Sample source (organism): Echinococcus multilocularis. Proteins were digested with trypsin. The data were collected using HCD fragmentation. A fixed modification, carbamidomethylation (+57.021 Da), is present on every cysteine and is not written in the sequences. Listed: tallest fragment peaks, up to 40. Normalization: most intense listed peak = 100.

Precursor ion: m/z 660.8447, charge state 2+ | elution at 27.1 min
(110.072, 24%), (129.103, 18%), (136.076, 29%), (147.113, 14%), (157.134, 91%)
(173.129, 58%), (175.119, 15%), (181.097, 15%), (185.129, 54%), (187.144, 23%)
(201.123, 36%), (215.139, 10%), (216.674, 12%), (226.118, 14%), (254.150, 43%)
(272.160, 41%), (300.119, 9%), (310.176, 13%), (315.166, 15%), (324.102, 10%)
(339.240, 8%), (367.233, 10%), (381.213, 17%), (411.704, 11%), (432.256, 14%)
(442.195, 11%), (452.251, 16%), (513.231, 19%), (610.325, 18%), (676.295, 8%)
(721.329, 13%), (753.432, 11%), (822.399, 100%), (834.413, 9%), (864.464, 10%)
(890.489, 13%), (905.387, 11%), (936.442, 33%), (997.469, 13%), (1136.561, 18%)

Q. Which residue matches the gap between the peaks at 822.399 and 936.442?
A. Taking the difference yields 114.043, in agreement with asparagine (N), residue mass 114.043.

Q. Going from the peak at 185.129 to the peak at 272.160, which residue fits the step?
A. The spacing of 87.031 matches serine (S), whose residue mass is 87.032.

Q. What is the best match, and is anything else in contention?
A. AISLNPDSAAAYK
Confidence: confident, 99%

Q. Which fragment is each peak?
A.
* 129.103 = y1-H2O+
* 136.076 = immonium Y
* 147.113 = y1+
* 157.134 = a2+
* 173.129 = internal IS-CO
* 185.129 = b2+
* 201.123 = internal IS
* 254.150 = b3-H2O+
* 272.160 = b3+
* 300.119 = internal PDS
* 310.176 = y2+
* 315.166 = internal SLN
* 367.233 = b4-H2O+
* 381.213 = y3+
* 411.704 = y8++
* 442.195 = internal PDSAA
* 452.251 = y4+
* 513.231 = internal PDSAAA
* 610.325 = y6+
* 822.399 = y8+
* 936.442 = y9+
* 1136.561 = y11+

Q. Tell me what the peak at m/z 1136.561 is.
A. The identity of the m/z 1136.561 peak is y11+: the last 11 residues (SLNPDSAAAYK), charge 1+.

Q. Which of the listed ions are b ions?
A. b2 and b3.

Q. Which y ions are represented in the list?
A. y1, y2, y3, y4, y6, y8, y9 and y11.

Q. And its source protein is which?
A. Mitochondrial import receptor subunit tom34 (EmuJ_000887500, A0A068Y8X6), residues 170 to 182.